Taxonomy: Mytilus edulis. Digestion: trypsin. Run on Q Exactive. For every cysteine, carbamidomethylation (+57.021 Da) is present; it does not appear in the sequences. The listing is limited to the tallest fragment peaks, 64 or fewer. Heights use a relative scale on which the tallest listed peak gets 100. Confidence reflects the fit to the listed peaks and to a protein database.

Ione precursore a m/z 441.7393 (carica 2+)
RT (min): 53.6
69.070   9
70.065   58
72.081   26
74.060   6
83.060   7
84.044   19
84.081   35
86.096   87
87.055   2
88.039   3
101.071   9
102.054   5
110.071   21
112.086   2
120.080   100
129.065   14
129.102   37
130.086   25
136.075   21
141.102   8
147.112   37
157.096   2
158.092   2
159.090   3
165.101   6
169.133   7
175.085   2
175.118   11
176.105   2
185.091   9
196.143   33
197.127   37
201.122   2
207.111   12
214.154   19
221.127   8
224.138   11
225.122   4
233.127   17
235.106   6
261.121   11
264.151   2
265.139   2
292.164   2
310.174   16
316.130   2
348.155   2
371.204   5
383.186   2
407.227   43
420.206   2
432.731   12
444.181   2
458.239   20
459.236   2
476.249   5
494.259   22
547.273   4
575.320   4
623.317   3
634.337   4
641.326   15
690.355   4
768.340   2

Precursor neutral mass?
The m/z less the proton mass (1.00728), all multiplied by 2, is 881.464 Da.

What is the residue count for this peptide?
7 amino acid residues.

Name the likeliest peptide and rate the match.
QIFSPYK, probability 0.99

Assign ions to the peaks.
ion	m/z
imm(P)	70.065
imm(Q-NH3)	84.044
imm(K-NH3)	84.081
imm(L/I)	86.096
a1	101.071
imm(F)	120.080
y1-H2O	129.102
y1-NH3	130.086
imm(Y)	136.075
y1	147.112
internal SP-CO	157.096
internal SP	185.091
internal FS-CO	207.111
a2	214.154
b2-H2O	224.138
b2-NH3	225.122
internal PY-CO	233.127
internal FS	235.106
internal PY	261.121
y2-H2O	292.164
y2	310.174
internal SPY	348.155
b3-H2O	371.204
y3	407.227
parent-H2O++	432.731
b4-H2O	458.239
b4	476.249
y4	494.259
y5-H2O	623.317
y5	641.326

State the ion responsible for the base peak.
The peak at m/z 120.080 comes from imm(F), that is, the immonium ion of phenylalanine.

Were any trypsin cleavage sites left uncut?
No missed cleavages.

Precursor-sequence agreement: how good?
With a calculated m/z of 441.7396, the error comes to -0.7 ppm.